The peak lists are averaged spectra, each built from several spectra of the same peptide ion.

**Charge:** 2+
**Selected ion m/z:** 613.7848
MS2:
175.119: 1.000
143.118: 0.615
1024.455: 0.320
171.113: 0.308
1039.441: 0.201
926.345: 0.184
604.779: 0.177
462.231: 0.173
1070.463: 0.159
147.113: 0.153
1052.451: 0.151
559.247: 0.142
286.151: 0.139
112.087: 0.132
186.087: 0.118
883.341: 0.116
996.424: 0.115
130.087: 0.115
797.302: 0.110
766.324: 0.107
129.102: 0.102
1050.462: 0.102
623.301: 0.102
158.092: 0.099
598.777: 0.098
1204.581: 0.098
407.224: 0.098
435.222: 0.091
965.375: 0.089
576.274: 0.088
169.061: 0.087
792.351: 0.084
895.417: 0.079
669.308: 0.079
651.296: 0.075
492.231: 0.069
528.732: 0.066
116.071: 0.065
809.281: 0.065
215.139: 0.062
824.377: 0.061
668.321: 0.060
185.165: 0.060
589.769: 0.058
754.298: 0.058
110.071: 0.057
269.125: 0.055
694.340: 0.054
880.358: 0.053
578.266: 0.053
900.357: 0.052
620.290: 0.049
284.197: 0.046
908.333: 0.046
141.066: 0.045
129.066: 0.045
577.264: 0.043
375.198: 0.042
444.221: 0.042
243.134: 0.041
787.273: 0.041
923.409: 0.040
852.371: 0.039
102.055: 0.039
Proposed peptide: AVIESENSAER with a sodium ion in place of a proton (+21.982 Da); the site is not settled 99%
Protein's organism: Escherichia coli
Matched peaks:
175.119: y1
143.118: a2
1024.455: a10
171.113: b2
926.345: y8-NH3
604.779: precursor-H2O++
462.231: y4
1052.451: b10
559.247: y5-NH3
286.151: y2-H2O
112.087: Imm-R-NH3
623.301: a6
158.092: y1-NH3
407.224: a4
435.222: b4
576.274: y5
792.351: y7
895.417: a9
651.296: b6
528.732: y9++
824.377: a8
578.266: y10++
284.197: b3
375.198: y3
444.221: y4-H2O
923.409: b9
852.371: b8
102.055: Imm-E

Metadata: This sample is of Escherichia coli origin. Fragmentation by HCD.